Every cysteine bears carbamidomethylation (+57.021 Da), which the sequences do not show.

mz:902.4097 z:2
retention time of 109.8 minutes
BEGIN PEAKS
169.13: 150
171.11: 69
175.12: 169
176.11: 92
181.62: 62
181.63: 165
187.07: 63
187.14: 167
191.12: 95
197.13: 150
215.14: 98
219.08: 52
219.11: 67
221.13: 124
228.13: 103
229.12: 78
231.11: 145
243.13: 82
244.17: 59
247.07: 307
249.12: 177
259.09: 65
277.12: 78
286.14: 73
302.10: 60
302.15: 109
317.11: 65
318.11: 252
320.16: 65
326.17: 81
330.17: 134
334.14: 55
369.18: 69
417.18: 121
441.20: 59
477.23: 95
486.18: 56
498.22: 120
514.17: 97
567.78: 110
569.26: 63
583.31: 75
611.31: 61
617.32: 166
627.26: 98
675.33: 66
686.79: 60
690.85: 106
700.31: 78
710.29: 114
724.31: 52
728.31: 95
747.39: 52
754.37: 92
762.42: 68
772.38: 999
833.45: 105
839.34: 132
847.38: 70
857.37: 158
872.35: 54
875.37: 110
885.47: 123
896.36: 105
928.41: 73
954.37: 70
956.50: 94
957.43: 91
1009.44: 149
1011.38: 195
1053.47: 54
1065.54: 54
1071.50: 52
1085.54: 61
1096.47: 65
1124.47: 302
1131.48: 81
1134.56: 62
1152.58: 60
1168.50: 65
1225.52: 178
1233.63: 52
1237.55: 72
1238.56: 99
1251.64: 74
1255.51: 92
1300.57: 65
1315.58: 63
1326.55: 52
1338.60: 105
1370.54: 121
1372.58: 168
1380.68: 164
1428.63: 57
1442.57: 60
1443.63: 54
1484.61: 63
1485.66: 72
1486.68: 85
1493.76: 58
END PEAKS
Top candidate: none found
Precursor neutral mass: 1802.805 Da

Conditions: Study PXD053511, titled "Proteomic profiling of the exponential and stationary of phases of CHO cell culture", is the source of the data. Sample from Cricetulus griseus. Sample conditions: strain: CHO-K1GS (non-antibody producing); material: cell pellet; medium: CD FortiCHO with 4 mM L-glutamine; treatment: cycloheximide before harvest; dose: 100 µg/ml for 5 min; time: 96 h (exponential phase). The peptides result from digestion with trypsin. Spectra from Orbitrap Eclipse, fragmentation method HCD.